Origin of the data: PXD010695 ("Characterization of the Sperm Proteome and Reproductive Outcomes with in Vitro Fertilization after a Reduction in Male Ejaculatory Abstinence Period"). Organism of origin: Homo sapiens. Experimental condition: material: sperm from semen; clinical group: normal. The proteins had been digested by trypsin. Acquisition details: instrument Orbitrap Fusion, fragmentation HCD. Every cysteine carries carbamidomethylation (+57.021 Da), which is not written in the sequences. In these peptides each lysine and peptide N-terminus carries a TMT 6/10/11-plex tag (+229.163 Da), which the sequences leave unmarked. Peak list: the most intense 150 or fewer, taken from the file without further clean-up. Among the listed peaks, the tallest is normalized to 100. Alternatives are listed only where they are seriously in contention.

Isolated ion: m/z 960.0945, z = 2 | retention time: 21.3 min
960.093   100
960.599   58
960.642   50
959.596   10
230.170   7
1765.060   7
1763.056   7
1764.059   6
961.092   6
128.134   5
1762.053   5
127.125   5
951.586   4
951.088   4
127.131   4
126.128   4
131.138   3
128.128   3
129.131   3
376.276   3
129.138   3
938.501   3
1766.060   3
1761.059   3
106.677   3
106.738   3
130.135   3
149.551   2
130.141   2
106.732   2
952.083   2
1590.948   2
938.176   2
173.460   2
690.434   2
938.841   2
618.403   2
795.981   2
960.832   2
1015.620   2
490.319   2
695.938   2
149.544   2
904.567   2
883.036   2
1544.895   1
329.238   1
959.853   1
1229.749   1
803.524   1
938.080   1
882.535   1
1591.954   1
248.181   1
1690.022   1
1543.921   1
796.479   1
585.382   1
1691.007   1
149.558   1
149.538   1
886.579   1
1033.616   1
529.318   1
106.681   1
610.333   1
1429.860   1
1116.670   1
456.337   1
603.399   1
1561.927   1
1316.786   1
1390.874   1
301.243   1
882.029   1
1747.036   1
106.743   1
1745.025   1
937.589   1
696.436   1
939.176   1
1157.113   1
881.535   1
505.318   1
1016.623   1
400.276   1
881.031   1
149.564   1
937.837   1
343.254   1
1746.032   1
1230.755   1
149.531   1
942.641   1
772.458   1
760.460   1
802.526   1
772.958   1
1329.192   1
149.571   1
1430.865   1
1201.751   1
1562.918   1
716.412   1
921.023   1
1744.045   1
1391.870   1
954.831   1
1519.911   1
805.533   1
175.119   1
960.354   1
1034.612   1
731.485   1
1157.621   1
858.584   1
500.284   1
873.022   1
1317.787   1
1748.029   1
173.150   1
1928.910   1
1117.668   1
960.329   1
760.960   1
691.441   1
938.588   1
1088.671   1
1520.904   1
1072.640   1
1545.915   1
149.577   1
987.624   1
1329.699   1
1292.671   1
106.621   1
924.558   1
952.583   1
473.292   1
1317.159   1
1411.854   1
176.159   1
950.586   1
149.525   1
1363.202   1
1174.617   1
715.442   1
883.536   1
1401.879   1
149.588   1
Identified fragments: y1 (376.276); y2 (490.319); y3 (603.399); y4 (690.434); y5 (803.524); y6 (904.567); y7 (1033.616); y8 (1390.874); y8^2 (695.938); y9 (1519.911); y9^2 (760.460); y10 (1590.948); y10^2 (795.981); b1 (329.238); b2 (400.276); b3 (529.318); b4 (886.579); b5 (1015.620); b6 (1116.670); b7 (1229.749); b8 (1316.786); b9 (1429.860); b9^2 (715.442); b10 (1543.921); b10^2 (772.458); y2-NH3 (473.292); b9-H2O (1411.854); a1 (301.243); a4 (858.584); a5 (987.624); a6 (1088.671); a7 (1201.751); a9 (1401.879); precursor-H2O^2 (951.088); precursor^2 (960.093); whole tag (230.170); reporter (126.128); reporter (127.125); reporter (127.131); reporter (128.128); reporter (128.134); reporter (129.131); reporter (129.138); reporter (130.135); reporter (130.141); reporter (131.138); y4 isotope (691.441); y8^2 isotope (696.436); y9^2 isotope (760.960); b10^2 isotope (772.958); y10^2 isotope (796.479); precursor-H2O^2 isotope (951.586); precursor-H2O^2 2nd isotope (952.083); precursor-H2O^2 3rd isotope (952.583); precursor^2 isotope (960.599); precursor^2 2nd isotope (961.092); b5 isotope (1016.623); y7 isotope (1034.612); b6 isotope (1117.668); b7 isotope (1230.755); b8 isotope (1317.787); y8 isotope (1391.870); b9 isotope (1430.865); y9 isotope (1520.904); y10 isotope (1591.954)
Ranking:
1) VAEKETLSLNK	99%
Modified residues: only the fixed ones; Bond coverage: 10 of 10; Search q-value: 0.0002; Protein: Parkin coregulated gene protein (PACRG, Q96M98); Measured neutral mass: 1918.174 Da